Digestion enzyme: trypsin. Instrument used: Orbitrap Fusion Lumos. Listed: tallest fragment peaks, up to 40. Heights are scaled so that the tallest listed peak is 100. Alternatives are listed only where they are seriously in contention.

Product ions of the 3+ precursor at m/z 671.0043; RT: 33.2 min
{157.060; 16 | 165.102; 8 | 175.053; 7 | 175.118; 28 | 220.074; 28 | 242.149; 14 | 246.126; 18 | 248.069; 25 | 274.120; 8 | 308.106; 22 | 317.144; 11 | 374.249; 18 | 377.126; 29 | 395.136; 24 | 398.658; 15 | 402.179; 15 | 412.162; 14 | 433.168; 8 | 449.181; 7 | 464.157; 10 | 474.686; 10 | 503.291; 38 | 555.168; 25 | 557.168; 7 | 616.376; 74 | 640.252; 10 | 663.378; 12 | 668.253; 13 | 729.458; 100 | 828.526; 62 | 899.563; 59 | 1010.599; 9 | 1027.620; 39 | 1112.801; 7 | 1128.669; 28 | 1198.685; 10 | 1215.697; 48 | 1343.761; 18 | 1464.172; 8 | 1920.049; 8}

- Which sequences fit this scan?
  C[Carbamidomethyl]SFC[Carbamidomethyl]IQSTQAVILEAKR
Confidence in the match: 0.99

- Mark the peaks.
  175.118,y1
374.249,y3
503.291,y4
616.376,y5
729.458,y6
828.526,y7
899.563,y8
1027.620,y9
1128.669,y10
1215.697,y11
1343.761,y12
248.069,b2
395.136,b3
555.168,b4
668.253,b5
1010.599,y9-NH3
663.378,y12-H2O²⁺
377.126,b3-H2O
220.074,a2
640.252,a5
242.149,internal IQ
246.126,internal C[Carbamidomethyl]I-CO
274.120,internal C[Carbamidomethyl]I
308.106,internal FC[Carbamidomethyl]
317.144,internal QST
402.179,internal C[Carbamidomethyl]IQ

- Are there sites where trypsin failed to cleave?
  Yes, 1: after K16.

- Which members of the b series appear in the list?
  b2, b3, b4 and b5.

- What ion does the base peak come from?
  The peak at m/z 729.458 comes from y6, that is, the last 6 residues (ILEAKR), charge 1+.

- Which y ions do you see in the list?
  y1, y3, y4, y5, y6, y7, y8, y9, y10, y11 and y12.